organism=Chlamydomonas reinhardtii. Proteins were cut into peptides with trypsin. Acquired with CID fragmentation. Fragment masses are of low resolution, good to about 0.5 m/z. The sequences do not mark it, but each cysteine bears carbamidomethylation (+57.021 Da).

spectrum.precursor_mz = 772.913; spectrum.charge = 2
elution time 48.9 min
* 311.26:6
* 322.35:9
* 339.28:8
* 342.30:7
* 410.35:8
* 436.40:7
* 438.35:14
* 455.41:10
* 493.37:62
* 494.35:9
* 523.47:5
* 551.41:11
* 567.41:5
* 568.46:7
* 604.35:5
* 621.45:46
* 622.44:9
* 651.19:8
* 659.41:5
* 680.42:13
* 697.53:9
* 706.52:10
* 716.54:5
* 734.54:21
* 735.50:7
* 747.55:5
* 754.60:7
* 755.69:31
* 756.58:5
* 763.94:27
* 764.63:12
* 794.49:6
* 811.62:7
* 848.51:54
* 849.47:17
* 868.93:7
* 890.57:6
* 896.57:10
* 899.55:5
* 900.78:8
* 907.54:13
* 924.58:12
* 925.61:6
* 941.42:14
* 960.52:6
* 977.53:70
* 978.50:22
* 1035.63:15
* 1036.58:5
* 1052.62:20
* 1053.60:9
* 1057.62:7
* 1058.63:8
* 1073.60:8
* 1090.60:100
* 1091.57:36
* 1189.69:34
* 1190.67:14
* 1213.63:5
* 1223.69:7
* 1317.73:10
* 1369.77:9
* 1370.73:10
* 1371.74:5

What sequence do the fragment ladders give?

Charge 2+ and m/z 772.913 put the neutral mass of the precursor at 1543.811 Da.

y ladder (C-terminus first), start = water + proton (19.018):
y2 322.35: +303.33 = a gap that may be F + R, or M(+15.99) + R (this step gives no order)
y3 436.40: +114.05 = N
y4 493.37: +56.97 = G
y5 621.45: +128.08 = K/Q
y6 734.54: +113.09 = L/I
y7 848.51: +113.97 = N
y8 977.53: +129.02 = E
y9 1090.60: +113.07 = L/I
y10 1189.69: +99.09 = V
y? 1317.73: +128.04 = a gap that may be K/Q, or A + G (this step gives no order)
MH+ exceeds the last y ion by 227.09, corresponding to a gap that may be A + R, or K/Q + V, or L/I + N (this step gives no order)

b ladder, starting at 1.007 for a proton, read from the N-terminus:
b? 455.41: +454.40 = an unassigned stretch
b? 568.46: +113.05 = L/I
b? 697.53: +129.07 = E
b? 811.62: +114.09 = N
b? 924.58: +112.96 = L/I
b? 1052.62: +128.04 = K/Q
b? 1223.69: +171.07 = a gap that may be G + N (this step gives no order)
b? 1370.73: +147.04 = F
Taking water and the last b ion from MH+ leaves 156.08 = R

So far the sequence reads [227.09][128.04]VLENL(K/Q)GNFR, with masses in place of the unread parts. Read L as L or I.

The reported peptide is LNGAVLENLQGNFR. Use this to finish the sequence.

- LN: calculated 227.127, observed 227.09
- GA: calculated 128.059, observed 128.04
Calculated mass 1543.811 Da; observed 1543.811 Da.

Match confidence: confident, 99%
Assignments: y2 = 322.35; y3 = 436.40; y4 = 493.37; y5 = 621.45; y6 = 734.54; y7 = 848.51; y8 = 977.53; y9 = 1090.60; y10 = 1189.69; y12 = 1317.73; y12++ = 659.41; b5 = 455.41; b6 = 568.46; b7 = 697.53; b8 = 811.62; b9 = 924.58; b10 = 1052.62; b12 = 1223.69; b13 = 1370.73; y5-NH3 = 604.35; y8-NH3 = 960.52; y9-NH3 = 1073.60; b4-NH3 = 339.28; b5-NH3 = 438.35; b6-NH3 = 551.41; b7-NH3 = 680.42; b8-NH3 = 794.49; b9-NH3 = 907.54; b10-NH3 = 1035.63; a9 = 896.57; precursor-H2O++ = 763.94; y4 isotope = 494.35; y5 isotope = 622.44; y6 isotope = 735.50; y7 isotope = 849.47; b9 isotope = 925.61; y8 isotope = 978.50; b10-NH3 isotope = 1036.58; b10 isotope = 1053.60; y9 isotope = 1091.57; y10 isotope = 1190.67; b13 isotope = 1371.74